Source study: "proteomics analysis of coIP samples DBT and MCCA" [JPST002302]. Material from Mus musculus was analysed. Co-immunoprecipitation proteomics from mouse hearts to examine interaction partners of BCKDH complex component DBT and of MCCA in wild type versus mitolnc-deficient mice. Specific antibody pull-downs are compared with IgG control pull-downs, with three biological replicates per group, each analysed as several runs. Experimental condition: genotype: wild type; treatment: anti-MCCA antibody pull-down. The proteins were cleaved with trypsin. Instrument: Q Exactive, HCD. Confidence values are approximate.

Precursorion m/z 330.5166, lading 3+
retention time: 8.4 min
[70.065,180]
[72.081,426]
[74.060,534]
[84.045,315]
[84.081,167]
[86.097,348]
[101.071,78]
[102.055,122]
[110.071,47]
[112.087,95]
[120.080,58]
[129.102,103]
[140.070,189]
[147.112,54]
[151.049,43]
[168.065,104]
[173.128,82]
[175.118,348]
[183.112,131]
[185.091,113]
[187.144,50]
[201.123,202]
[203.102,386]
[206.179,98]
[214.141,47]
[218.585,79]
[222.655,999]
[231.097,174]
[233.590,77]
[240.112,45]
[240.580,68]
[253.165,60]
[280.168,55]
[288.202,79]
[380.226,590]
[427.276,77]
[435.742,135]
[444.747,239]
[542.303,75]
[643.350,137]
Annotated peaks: y1 (175.118), y3^2 (222.655), y4^2 (280.168), y6^2 (380.226), y7^2 (444.747), b2 (231.097), y3-NH3 (427.276), y3-NH3^2 (214.141), y4-NH3 (542.303), y5-NH3 (643.350), y7-H2O^2 (435.742), a1 (74.060), a2 (203.102), int VT-CO (173.128), int VT-H2O (183.112), int VT (201.123), imm(V) (72.081), imm(E-H2O) (84.045), imm(L/I) (86.097), imm(E) (102.055), imm(R-NH3) (112.087)
Ranked matches: {"TEVTDLRR": 0.99}
Modified residues: none; Formula: C40H72N14O15; Monoisotopic mass: 988.5302 Da; Error: -2.2 ppm; Source protein: Keratin, type I cytoskeletal 19 (Krt19, P19001); Stretches of unproven order: V3-T4, L6-R7